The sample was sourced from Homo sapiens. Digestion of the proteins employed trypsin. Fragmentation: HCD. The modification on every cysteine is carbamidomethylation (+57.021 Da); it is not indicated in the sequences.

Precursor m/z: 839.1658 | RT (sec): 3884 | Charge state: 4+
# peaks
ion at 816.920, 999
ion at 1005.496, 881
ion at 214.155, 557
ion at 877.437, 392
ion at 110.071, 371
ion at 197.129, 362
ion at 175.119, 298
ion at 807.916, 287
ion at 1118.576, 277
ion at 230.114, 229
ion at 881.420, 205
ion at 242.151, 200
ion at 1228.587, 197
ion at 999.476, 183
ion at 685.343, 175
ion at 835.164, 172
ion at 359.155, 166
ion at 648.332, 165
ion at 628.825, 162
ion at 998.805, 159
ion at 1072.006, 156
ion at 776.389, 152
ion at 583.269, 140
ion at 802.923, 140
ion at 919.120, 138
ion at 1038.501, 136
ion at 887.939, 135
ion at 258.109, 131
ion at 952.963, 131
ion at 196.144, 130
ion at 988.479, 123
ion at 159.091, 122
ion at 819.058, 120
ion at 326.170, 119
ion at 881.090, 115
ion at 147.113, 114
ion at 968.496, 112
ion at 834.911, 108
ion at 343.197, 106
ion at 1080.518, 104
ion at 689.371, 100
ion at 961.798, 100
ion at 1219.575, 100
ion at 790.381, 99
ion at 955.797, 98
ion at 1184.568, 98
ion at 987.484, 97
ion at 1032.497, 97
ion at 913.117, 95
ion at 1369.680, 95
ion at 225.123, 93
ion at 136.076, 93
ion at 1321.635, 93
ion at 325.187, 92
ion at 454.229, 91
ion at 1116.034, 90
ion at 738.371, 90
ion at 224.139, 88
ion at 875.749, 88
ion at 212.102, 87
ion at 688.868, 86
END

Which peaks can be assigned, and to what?
110.071 immonium H | 136.076 immonium Y | 175.119 y1 | 212.102 int TQ-18 | 214.155 a2 | 224.139 b2-18 | 225.123 b2-17 | 230.114 int TQ | 242.151 b2 | 258.109 int QE | 325.187 b3-18 | 326.170 b3-17 | 343.197 b3 | 359.155 int TQE | 454.229 b4-17 | 583.269 b5-17 | 648.332 y6 | 685.343 y12^2+ | 776.389 y7 | 790.381 b14^2+ | 819.058 y21^3+ | 834.911 precursor-17^4+ | 835.164 precursor-17^4+ M+1 | 877.437 y8 | 881.090 y23^3+ | 881.420 y23^3+ M+1 | 887.939 y15^2+ | 961.798 y25^3+ | 968.496 b9-18 | 987.484 y9-18 | 1005.496 y9 | 1072.006 y18-17^2+ | 1080.518 y18^2+ | 1116.034 y19^2+ | 1118.576 y10 | 1184.568 y20^2+ | 1219.575 y21-17^2+ | 1369.680 y12

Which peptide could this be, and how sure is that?
QLTQELSVSHAQQEYLENHIQTQSSALDR
Assignment confidence: high, 99%

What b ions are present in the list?
b2, b3 and b14.